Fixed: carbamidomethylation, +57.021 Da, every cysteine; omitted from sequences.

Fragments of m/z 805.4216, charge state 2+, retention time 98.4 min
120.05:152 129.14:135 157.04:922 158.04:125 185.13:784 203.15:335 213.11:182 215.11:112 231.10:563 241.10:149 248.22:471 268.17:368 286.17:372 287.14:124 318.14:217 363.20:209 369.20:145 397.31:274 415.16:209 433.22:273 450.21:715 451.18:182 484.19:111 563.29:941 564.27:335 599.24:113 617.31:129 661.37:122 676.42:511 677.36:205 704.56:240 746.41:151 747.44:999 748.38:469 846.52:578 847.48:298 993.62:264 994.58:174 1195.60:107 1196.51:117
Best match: ALTESDFVAILSDTK
Estimated probability: 0.99
Chemical formula: C71H116N16O26; Calculated mass: 1608.8247 Da; Mass error: +2.5 ppm; Observed mass: 1608.829 Da
Fragment matches:
120.05 152 immonium F
129.14 135 y1-H2O
157.04 922 a2
158.04 125 ?
185.13 784 b2
203.15 335 ?
213.11 182 ?
215.11 112 ?
231.10 563 y2-NH3
241.10 149 ?
248.22 471 y2
268.17 368 b3-H2O
286.17 372 b3
287.14 124 ?
318.14 217 ?
363.20 209 y3
369.20 145 ?
397.31 274 b4-H2O
415.16 209 b4
433.22 273 y4-NH3
450.21 715 y4
451.18 182 y4 M+1
484.19 111 b5-H2O
563.29 941 y5
564.27 335 y5 M+1
599.24 113 b6-H2O
617.31 129 b6
661.37 122 ?
676.42 511 y6
677.36 205 y6 M+1
704.56 240 y13-H2O 2+
746.41 151 b7-H2O
747.44 999 y7
748.38 469 y7 M+1
846.52 578 y8
847.48 298 y8 M+1
993.62 264 y9
994.58 174 y9 M+1
1195.60 107 y11
1196.51 117 ?

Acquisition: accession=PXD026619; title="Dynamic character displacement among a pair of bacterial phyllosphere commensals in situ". The study covers Rhizobium sp. Leaf68 and Sphingomonas sp. Leaf257. The sample was digested using trypsin. Instrument and fragmentation method: Orbitrap Fusion, HCD. Fragment masses are of low resolution, good to about 0.5 m/z.